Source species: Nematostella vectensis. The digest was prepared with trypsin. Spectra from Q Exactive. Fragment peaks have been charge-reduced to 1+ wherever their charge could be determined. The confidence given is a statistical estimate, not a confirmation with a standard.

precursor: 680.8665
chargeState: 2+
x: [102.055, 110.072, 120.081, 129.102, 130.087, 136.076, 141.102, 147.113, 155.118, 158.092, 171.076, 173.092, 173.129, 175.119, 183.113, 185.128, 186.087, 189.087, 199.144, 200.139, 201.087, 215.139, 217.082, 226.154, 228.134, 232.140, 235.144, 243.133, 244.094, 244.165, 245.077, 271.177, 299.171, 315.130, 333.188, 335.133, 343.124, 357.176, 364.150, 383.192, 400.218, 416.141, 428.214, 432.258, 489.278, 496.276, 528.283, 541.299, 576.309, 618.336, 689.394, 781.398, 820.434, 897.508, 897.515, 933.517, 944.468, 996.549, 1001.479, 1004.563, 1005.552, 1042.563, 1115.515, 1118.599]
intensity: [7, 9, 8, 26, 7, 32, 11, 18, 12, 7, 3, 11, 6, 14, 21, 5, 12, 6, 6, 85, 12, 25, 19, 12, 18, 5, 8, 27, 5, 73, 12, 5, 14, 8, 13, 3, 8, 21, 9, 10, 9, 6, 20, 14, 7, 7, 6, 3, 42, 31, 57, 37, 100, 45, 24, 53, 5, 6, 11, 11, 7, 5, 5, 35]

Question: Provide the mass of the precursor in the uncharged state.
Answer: It comes to 1359.718 Da, via (m/z − 1.00728) × 2.

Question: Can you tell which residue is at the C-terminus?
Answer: R, arginine.

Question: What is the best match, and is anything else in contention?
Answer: LENALMLSNSLR, confident, 99%

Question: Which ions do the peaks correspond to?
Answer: 102.055 is imm E, 158.092 is y1-NH3, 175.119 is y1, 215.139 is a2, 243.133 is b2, 271.177 is y2-NH3, 299.171 is NAL internal, 315.130 is ENA internal, 357.176 is b3, 400.218 is a4, 428.214 is b4, 489.278 is y4, 541.299 is b5, 576.309 is y5, 689.394 is y6, 820.434 is y7, 933.517 is y8, 1004.563 is y9, 1118.599 is y10

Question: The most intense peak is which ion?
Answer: It is y7 at m/z 820.434: the last 7 residues (MLSNSLR), charge 1+.

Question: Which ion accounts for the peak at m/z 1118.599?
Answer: The peak at m/z 1118.599 is y10: the last 10 residues (NALMLSNSLR), charge 1+.